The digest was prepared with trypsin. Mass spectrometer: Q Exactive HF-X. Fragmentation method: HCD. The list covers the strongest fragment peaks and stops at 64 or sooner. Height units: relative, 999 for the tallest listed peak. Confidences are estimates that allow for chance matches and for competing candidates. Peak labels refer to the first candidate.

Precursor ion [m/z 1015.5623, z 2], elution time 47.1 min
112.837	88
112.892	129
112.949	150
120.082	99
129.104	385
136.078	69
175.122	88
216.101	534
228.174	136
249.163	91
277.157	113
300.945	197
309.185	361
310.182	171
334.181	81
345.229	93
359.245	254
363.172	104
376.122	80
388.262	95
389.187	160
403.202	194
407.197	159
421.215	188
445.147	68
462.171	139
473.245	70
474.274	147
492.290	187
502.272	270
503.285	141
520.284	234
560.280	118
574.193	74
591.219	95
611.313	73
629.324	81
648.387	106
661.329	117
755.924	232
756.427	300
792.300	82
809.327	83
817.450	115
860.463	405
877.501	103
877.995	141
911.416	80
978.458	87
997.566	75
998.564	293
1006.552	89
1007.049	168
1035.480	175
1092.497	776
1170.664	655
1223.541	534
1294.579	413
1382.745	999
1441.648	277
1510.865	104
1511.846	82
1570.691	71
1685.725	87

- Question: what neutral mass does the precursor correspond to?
  2029.110 Da, which is the difference m/z − 1.00728 multiplied by 2.

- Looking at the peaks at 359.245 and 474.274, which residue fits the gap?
  The separation is 115.029, consistent with aspartate (D) at residue mass 115.027.

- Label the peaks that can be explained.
  - 175.122: y1 +R
- 359.245: y3 +IA
- 474.274: y4 +D
- 1170.664: y11
- 1382.745: y13 +PD
- 755.924: y14++ +K
- 277.157: b2 +IY
- 334.181: b3 +G
- 421.215: b4 +S
- 520.284: b5 +V
- 648.387: b6 +K
- 860.463: b8 +PD
- 403.202: b4-H2O
- 502.272: b5-H2O
- 249.163: a2
- 492.290: a5
- 1006.552: precursor-H2O++
- 1007.049: precursor-NH3++
- 407.197: int YGSV
- 611.313: int PDPTLS
- 136.078: immonium Y
- 756.427: y14++ M+1

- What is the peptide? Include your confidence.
  IYGSVKPDPTLSQAVDIAR - 99%

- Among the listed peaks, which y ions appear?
  y1, y3, y4, y11, y13 and y14.

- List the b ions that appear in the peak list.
  b2, b3, b4, b5, b6 and b8.

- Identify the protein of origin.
  Aldehyde-alcohol dehydrogenase (adhE, A0AB35G039, Leuconostoc gelidum), residues 535 to 553.